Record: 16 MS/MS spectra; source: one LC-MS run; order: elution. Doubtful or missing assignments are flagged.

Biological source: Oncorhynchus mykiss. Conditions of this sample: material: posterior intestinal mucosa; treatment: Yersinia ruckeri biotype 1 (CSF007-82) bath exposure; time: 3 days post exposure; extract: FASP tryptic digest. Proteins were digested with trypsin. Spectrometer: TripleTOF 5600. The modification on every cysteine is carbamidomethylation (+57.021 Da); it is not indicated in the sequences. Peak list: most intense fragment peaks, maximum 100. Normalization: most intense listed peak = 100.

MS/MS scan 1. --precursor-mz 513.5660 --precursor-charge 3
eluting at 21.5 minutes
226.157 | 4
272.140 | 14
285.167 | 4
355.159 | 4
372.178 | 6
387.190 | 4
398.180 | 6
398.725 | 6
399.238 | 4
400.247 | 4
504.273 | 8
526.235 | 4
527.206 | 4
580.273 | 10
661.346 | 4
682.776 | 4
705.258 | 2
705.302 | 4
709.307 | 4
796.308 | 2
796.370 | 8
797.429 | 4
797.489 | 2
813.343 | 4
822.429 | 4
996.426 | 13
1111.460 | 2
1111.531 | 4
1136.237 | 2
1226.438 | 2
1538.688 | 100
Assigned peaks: 580.273 is y4 | 709.307 is y5 | 355.159 is y5^2 | 996.426 is y8 | 1111.460 is y9 | 272.140 is b4^2 | 372.178 is b6^2 | 526.235 is b4-17 | 813.343 is b7-17 | 400.247 is a3 | 1538.688 is precursor
Best match: RRDDAESEEFER 90%
Elemental formula: C61H95N21O26
Precursor error: +0.3 ppm
Source protein: Caldesmon 1b (A0A8C7WL44)

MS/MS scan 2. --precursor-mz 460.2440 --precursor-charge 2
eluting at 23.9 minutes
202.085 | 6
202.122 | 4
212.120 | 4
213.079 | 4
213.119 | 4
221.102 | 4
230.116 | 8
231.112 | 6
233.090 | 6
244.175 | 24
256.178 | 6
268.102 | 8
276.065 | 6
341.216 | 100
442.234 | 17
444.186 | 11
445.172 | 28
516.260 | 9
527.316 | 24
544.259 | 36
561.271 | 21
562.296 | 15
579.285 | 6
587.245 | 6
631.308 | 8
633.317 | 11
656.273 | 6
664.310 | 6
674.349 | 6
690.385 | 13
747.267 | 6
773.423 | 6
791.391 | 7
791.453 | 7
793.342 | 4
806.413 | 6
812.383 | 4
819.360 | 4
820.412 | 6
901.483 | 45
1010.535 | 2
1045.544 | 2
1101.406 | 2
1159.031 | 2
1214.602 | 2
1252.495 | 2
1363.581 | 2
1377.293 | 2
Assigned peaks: 341.216 is y3 | 527.316 is y5 | 690.385 is y6 | 230.116 is b2 | 579.285 is b5 | 773.423 is y7-18 | 561.271 is b5-18 | 202.122 is a2
Best match: QTYSVPPK 70%

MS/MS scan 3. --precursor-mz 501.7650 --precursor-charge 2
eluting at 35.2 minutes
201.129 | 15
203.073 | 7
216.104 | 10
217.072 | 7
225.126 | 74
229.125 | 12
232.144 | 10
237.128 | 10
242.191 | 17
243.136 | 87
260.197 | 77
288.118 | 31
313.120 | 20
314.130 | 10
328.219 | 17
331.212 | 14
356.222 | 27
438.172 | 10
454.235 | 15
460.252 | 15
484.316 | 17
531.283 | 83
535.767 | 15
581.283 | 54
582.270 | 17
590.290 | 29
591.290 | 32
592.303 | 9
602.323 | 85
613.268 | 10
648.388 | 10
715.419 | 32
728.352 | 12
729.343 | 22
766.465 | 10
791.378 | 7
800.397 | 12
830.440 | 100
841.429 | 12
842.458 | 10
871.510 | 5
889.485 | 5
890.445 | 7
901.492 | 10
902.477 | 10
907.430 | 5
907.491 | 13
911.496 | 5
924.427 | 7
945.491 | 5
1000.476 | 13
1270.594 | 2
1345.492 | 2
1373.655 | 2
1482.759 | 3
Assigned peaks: 232.144 is y2 | 331.212 is y3 | 460.252 is y4 | 531.283 is y5 | 602.323 is y6 | 715.419 is y7 | 830.440 is y8 | 288.118 is b3 | 454.235 is b5-18
Best match: TADLAAEVGR 99%
Elemental formula: C41H71N13O16
Precursor error: +1.3 ppm

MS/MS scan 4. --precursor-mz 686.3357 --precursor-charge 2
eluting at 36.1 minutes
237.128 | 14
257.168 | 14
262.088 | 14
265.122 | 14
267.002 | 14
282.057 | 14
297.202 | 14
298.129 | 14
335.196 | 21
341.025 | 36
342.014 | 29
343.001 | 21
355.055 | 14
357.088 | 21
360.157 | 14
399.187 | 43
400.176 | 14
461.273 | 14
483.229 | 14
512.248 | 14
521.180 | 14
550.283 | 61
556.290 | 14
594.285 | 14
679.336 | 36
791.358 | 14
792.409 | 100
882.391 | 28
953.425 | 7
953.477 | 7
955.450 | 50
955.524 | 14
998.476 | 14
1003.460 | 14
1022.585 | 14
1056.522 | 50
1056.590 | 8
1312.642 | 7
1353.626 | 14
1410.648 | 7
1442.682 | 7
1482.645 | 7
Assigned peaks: 335.196 is y3 | 550.283 is y5 | 679.336 is y6 | 792.409 is y7 | 1056.522 is y9 | 399.187 is b4-18
Best match: ESVTYLESQTSK 90%
Elemental formula: C58H94N14O24
Precursor error: +0.2 ppm
Source protein: Nipsnap homolog 3A (C. elegans) (nipsnap3a, A0A060W7P2)

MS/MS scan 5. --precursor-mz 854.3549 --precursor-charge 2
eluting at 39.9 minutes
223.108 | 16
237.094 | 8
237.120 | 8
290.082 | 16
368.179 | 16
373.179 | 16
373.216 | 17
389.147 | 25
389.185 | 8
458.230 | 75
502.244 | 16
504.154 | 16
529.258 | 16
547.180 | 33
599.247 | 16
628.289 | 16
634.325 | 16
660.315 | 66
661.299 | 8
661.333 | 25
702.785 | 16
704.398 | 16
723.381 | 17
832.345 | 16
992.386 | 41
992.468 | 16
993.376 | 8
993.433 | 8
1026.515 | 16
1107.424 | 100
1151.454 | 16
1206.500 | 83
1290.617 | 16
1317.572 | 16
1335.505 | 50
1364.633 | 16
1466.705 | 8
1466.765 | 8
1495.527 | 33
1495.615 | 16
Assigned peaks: 458.230 is y4 | 660.315 is y6 | 992.386 is y9 | 1107.424 is y10 | 1206.500 is y11 | 1335.505 is y12 | 290.082 is internal-CE | 389.147 is internal-VCE
Best match: LVCEVDCGDMAPEGR 90%
Elemental formula: C67H110N20O26S3
Precursor error: -6.4 ppm

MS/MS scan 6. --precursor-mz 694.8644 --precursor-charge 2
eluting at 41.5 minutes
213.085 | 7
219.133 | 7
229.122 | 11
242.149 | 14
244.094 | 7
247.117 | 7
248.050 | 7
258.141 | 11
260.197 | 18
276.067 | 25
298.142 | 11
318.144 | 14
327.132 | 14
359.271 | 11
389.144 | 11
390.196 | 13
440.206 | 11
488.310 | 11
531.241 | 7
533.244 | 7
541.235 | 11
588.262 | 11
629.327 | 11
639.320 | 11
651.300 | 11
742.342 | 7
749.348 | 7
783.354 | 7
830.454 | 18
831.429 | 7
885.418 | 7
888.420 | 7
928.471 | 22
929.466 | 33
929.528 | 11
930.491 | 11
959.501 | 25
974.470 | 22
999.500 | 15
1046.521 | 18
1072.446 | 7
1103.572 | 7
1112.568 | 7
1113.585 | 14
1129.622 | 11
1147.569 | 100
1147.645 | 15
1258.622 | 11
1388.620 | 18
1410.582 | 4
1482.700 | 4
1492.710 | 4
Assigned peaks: 260.197 is y2 | 359.271 is y3 | 488.310 is y4 | 830.454 is y7 | 959.501 is y8 | 1046.521 is y9 | 1147.569 is y10 | 242.149 is b2 | 1258.622 is y11-17 | 629.327 is y11-18^2
Best match: LQTSENEVEVLK 99%
Elemental formula: C59H101N15O23
Precursor error: -3.8 ppm

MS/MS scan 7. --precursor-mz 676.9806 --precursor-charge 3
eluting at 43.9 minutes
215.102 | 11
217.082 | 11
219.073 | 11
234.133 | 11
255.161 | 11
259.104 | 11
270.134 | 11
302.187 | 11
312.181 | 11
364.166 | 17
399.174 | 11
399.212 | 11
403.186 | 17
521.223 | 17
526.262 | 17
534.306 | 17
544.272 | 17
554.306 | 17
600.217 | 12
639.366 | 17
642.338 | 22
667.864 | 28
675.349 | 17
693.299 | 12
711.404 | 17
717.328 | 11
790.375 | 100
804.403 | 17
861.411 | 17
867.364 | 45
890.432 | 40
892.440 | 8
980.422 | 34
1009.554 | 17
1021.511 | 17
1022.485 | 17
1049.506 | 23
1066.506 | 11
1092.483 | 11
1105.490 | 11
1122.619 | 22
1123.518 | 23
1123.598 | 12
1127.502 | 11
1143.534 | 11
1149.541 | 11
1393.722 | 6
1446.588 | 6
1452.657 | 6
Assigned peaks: 364.166 is y3 | 790.375 is y7 | 861.411 is y8 | 1049.506 is y10 | 600.217 is b5 | 867.364 is b8
Best match: DMDTHAPVITSAPTEVCGK 90%
Elemental formula: C84H137N23O31S2
Precursor error: -4.6 ppm
Source protein: Zyxin (zyx, A0A8K9WRC4)

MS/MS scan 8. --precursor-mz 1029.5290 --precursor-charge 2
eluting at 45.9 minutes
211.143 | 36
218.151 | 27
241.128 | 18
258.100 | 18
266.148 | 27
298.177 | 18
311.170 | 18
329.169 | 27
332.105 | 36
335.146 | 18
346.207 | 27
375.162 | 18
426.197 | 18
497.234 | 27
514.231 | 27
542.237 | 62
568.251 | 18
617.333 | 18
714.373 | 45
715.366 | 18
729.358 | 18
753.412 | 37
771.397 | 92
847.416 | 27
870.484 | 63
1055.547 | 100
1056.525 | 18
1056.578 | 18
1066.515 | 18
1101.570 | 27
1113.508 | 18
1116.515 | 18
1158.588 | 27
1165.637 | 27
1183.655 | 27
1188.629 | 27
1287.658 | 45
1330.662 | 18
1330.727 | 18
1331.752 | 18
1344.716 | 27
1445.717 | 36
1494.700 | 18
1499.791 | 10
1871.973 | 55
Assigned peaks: 218.151 is y2 | 346.207 is y3 | 617.333 is y6 | 714.373 is y7 | 771.397 is y8 | 870.484 is y9 | 1055.547 is y11 | 1183.655 is y12 | 1330.727 is y13 | 1445.717 is y14 | 1871.973 is y18 | 1287.658 is b12 | 1165.637 is y12-18 | 266.148 is b3-18 | 211.143 is internal-PL | 298.177 is internal-SPL | 497.234 is internal-PAAEQ
Best match: VSPLSEDFKGQVGPAAEQAK 99%
Elemental formula: C90H144N24O31
Precursor error: +0.2 ppm

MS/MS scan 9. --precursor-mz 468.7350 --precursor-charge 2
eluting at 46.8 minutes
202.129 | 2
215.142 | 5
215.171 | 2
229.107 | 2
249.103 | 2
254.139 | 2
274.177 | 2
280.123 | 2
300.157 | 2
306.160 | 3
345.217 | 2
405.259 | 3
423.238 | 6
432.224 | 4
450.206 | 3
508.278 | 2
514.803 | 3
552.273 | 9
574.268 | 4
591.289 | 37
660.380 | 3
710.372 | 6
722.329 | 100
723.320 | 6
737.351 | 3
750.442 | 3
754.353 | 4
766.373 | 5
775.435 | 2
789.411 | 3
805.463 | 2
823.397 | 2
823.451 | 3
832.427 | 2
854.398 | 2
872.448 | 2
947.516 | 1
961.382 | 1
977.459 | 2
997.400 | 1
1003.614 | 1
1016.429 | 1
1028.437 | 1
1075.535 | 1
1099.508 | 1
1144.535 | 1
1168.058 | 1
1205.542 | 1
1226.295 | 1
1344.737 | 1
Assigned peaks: 306.160 is y2 | 591.289 is y5 | 722.329 is y6 | 215.142 is b2 | 574.268 is y5-17
Best match: TLMGEVMR 75%

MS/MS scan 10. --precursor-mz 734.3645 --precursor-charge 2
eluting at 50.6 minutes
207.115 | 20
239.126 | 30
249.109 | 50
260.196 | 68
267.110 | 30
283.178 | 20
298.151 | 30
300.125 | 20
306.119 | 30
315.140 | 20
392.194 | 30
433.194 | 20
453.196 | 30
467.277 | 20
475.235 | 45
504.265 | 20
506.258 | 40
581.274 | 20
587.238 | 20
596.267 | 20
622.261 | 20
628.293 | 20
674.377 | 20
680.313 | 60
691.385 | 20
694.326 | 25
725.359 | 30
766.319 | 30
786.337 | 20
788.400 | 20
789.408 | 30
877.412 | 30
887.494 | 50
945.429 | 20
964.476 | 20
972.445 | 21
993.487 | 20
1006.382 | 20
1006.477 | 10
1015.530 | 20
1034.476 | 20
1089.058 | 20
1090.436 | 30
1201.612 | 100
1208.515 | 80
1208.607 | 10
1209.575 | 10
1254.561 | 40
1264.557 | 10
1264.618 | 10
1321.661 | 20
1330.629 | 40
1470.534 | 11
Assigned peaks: 260.196 is y2 | 504.265 is y4 | 674.377 is y6 | 788.400 is y7 | 887.494 is y8 | 1015.530 is y9 | 1201.612 is y10 | 267.110 is b2 | 453.196 is b3 | 680.313 is b5 | 964.476 is b8 | 1208.515 is b10 | 596.267 is b10-17^2 | 725.359 is precursor-18^2
Best match: HEWQVNGLEDIK 99%
Elemental formula: C65H98N18O21
Precursor error: -0.6 ppm

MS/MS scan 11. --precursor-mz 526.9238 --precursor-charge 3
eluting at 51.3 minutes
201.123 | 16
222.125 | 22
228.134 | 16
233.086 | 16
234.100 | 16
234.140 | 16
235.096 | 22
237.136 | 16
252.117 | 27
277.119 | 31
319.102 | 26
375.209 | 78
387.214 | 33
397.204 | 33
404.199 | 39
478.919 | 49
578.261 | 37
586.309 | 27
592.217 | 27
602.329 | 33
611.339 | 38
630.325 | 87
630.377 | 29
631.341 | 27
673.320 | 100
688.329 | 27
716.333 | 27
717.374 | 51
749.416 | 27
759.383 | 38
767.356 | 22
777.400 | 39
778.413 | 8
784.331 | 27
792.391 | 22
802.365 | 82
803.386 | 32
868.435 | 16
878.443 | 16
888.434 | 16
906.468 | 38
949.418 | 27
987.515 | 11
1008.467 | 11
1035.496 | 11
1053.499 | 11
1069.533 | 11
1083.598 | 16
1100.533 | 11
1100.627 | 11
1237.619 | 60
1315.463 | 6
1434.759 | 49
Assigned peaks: 234.140 is y2 | 397.204 is y3 | 673.320 is y5 | 802.365 is y6 | 949.418 is y7 | 716.333 is y12^2 | 375.209 is b3 | 630.325 is b6 | 777.400 is b7 | 1053.499 is b9 | 784.331 is y6-18 | 759.383 is b7-18 | 888.434 is b8-18 | 1035.496 is b9-18
Best match: FARPGTFEFEYSK 99%
Elemental formula: C75H103N17O21
Precursor error: -1.2 ppm

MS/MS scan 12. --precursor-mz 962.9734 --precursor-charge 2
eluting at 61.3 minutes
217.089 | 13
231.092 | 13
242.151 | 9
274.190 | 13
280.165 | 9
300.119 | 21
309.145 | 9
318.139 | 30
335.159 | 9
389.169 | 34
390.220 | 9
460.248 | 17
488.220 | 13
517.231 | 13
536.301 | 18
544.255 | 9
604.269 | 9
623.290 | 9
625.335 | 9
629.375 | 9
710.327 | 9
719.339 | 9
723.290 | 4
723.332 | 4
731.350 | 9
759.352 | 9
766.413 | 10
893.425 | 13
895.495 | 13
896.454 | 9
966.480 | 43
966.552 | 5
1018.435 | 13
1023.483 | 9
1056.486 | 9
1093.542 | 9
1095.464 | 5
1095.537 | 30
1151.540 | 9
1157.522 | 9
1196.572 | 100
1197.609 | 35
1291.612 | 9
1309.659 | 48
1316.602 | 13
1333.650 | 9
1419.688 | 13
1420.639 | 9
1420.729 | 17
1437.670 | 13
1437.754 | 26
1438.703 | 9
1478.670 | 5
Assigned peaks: 274.190 is y2 | 766.413 is y6 | 966.480 is y8 | 1095.537 is y9 | 1196.572 is y10 | 1309.659 is y11 | 389.169 is b4 | 1419.688 is y12-18 | 300.119 is b3-18
Best match: TSEAVQLTEAETEYVVR 90%
Elemental formula: C82H133N21O32
Precursor error: -5.4 ppm

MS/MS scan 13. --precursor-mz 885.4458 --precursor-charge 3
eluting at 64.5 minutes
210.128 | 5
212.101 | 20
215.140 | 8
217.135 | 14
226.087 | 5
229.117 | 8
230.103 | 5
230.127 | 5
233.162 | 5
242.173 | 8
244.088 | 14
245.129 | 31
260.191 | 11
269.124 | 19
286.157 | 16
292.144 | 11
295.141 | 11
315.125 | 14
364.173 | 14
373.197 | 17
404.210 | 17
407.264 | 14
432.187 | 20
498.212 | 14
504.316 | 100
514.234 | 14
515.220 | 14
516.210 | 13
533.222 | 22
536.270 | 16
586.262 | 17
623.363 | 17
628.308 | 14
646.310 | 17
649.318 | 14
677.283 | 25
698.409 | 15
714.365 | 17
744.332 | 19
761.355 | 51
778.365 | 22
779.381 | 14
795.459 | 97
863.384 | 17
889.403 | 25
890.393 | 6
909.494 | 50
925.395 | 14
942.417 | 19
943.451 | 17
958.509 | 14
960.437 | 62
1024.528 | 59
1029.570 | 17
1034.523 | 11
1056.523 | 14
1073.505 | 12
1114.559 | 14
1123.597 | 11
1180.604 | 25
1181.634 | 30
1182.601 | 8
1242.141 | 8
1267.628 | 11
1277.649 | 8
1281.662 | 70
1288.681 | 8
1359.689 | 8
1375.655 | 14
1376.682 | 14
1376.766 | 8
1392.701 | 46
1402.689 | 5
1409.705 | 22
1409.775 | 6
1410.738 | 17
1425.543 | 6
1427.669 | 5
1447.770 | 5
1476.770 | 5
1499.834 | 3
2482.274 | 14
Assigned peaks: 407.264 is y3 | 504.316 is y4 | 698.409 is y6 | 795.459 is y7 | 909.494 is y8 | 1024.528 is y9 | 1123.597 is y10 | 1180.604 is y11 | 1281.662 is y12 | 1409.705 is y13 | 2482.274 is y23 | 1392.701 is y13-17 | 586.262 is b6-18 | 269.124 is internal-PNG | 432.187 is internal-PNGY
Best match: ATPNGYTLDQAIQTGVDNPGHPFIK 90%
Elemental formula: C118H180N32O38
Precursor error: +0.7 ppm

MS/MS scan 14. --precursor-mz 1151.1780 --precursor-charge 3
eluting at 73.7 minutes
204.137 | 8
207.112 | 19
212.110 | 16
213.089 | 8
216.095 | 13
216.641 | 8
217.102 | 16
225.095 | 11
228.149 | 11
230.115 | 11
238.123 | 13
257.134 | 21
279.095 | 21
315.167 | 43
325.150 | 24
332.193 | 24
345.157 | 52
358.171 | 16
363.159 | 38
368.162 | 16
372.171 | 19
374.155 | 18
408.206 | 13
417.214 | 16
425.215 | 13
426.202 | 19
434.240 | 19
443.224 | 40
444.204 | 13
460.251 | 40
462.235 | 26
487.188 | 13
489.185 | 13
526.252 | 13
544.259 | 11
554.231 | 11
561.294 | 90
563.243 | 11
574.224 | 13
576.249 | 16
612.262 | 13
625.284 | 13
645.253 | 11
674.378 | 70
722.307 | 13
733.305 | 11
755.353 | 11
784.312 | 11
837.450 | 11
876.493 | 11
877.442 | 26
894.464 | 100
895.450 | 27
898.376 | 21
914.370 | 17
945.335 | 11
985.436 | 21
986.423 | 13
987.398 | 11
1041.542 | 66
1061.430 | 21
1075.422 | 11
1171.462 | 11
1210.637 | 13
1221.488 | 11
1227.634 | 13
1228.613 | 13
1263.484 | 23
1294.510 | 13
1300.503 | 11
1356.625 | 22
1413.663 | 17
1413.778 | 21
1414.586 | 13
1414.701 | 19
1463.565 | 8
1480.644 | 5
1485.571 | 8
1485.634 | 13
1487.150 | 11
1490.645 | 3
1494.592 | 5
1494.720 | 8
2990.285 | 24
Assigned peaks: 204.137 is y2 | 332.193 is y3 | 460.251 is y4 | 561.294 is y5 | 674.378 is y6 | 837.450 is y7 | 894.464 is y8 | 1041.542 is y9 | 1227.634 is y10 | 1413.663 is y12 | 1356.625 is y23^2 | 2990.285 is y25 | 363.159 is b3 | 462.235 is b4 | 898.376 is b15^2 | 315.167 is y3-17 | 443.224 is y4-17 | 877.442 is y8-17 | 755.353 is y13-18^2 | 1487.150 is y25-17^2 | 345.157 is b3-18 | 722.307 is b6-18 | 986.423 is b8-18 | 987.398 is b8-17 | 1221.488 is b10-17 | 207.112 is a2 | 434.240 is a4 | 230.115 is internal-TQ | 279.095 is internal-YD | 358.171 is internal-TQQ | 368.162 is internal-FGY
Best match: FSQVYDYTFSHFSDAENGEWFGYLTQQGK 99%
Elemental formula: C160H211N37O50
Precursor error: +0.5 ppm

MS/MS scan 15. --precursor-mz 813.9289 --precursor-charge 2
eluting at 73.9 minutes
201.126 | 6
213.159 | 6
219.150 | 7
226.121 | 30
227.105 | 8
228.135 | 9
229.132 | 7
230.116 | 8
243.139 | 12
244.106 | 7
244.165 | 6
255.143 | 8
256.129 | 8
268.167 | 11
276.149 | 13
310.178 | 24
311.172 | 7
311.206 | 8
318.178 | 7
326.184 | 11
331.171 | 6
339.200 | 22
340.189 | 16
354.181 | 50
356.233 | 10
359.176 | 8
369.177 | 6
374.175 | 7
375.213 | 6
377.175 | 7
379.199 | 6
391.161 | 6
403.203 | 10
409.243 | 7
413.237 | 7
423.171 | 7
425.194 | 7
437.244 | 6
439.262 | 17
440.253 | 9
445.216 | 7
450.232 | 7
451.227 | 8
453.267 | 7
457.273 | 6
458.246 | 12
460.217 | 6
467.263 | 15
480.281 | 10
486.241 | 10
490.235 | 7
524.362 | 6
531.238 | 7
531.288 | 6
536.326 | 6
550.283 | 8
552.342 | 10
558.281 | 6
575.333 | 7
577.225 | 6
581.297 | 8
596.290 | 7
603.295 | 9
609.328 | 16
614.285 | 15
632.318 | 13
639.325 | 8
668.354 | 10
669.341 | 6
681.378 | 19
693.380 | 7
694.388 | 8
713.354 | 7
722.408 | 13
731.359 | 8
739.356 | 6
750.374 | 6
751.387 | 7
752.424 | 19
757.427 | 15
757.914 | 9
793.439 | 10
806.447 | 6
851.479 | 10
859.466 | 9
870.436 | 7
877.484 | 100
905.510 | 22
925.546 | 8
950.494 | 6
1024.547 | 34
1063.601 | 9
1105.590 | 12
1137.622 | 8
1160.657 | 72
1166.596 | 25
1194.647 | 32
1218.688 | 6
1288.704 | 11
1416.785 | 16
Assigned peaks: 877.484 is y8 | 1024.547 is y9 | 1137.622 is y10 | 1194.647 is y11 | 490.235 is b5 | 750.374 is b7 | 457.273 is y4-18 | 859.466 is y8-18
Best match: ADVFGLFPGTFQTVK 90%
Elemental formula: C78H115N17O21
Precursor error: -1.3 ppm

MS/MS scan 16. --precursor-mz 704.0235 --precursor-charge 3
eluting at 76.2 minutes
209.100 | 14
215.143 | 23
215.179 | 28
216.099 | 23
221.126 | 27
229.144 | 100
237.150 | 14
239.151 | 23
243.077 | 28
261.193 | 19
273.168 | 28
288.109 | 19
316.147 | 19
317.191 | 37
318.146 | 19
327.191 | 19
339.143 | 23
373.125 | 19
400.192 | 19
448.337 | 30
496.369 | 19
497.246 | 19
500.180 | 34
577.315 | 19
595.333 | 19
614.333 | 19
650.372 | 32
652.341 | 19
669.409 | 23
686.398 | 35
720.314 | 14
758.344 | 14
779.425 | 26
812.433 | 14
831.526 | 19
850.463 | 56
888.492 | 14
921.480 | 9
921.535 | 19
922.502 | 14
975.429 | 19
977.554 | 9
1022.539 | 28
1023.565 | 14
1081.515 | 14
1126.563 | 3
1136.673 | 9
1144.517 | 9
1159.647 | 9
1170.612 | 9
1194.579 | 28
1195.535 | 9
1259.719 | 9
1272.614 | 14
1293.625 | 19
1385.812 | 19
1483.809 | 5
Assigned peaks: 650.372 is y6 | 779.425 is y7 | 850.463 is y8 | 1022.539 is y10 | 243.077 is b2 | 500.180 is b4 | 975.429 is b8
Best match: (-17.03)-QMEQISQFLTAAESFGVIK 90%
Elemental formula: C95H148N22O30S
Precursor error: +1.6 ppm